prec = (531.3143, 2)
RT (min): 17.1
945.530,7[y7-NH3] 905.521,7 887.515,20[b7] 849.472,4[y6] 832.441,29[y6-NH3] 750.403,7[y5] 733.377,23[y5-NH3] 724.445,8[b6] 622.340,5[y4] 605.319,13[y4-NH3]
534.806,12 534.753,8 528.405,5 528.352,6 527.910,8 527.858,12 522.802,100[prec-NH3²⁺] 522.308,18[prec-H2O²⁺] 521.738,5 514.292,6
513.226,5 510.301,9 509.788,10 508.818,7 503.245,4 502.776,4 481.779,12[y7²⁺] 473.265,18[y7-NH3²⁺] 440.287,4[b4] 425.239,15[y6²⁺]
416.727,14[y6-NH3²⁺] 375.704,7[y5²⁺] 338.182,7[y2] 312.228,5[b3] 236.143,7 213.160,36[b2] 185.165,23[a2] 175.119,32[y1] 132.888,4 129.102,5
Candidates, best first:
* VLVQQRYR (99%)
Modified residues: none
Elemental formula: C47H80N16O12
Calculated monoisotopic mass: 1060.6142 Da
Mass error: -0.1 ppm
Backbone bonds with an ion: 6 of 7
Precursor neutral mass: 1060.614 Da

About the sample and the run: Sample details: run type: standard. Which fragmentation method? HCD. These are synthetic peptides, not a digest.